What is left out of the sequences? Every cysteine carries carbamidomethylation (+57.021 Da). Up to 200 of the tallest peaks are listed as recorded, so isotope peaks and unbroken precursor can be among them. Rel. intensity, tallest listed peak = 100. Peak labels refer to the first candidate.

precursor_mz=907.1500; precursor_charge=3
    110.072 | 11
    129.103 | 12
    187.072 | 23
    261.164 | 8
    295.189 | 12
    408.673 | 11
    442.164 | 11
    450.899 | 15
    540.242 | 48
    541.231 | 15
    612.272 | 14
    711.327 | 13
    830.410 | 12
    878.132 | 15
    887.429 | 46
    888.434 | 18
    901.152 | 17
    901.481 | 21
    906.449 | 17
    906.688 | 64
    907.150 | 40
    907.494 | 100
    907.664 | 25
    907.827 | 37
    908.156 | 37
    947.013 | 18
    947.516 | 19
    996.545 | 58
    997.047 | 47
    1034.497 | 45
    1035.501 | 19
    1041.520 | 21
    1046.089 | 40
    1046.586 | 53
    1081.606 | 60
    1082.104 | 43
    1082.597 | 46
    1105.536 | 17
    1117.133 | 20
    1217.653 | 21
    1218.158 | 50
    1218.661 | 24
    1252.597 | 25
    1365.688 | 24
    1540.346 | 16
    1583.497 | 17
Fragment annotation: y21^2 (1081.606), y19^2 (996.545), y20^2 13C (1046.586), y24^2 13C (1218.158), b6-H2O (540.242), y19^2 13C (997.047), y9 (887.429), y21^2 13C2 (1082.597), y10 (1034.497), y21^2 13C (1082.104), y20^2 (1046.089), y12 (1252.597), y13 (1365.688), y24^2 13C2 (1218.661), b2 (187.072), y24^2 (1217.653), prec-H2O^3 13C (901.481), y22^2 (1117.133), y18^2 13C (947.516), y10 13C (1035.501), y18^2 (947.013), y9 13C (888.434), y11 (1105.536), prec-H2O^3 (901.152), b6-NH3 (541.231), b7-NH3 (612.272), b8-NH3 (711.327), y8 (830.410), y1-H2O (129.103), immonium H (110.072)
Call: EGVSNAAVVSAKLKLFAFGGTSVSHDK, 99%
Mods: none | Formula: C121H195N33O38 | Monoisotopic mass: 2718.4341 Da | Precursor mass error: -2.2 ppm | Share of listed intensity explained: 66% | Cleavages seen: 13 of 26 | Protein match: Ectoderm-neural cortex protein 1 (ENC1, O14682) | Location: 432-458 | Protein's organism: Homo sapiens

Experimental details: Sample species: Homo sapiens. The sample was digested using trypsin. For these spectra the fragmentation method was HCD.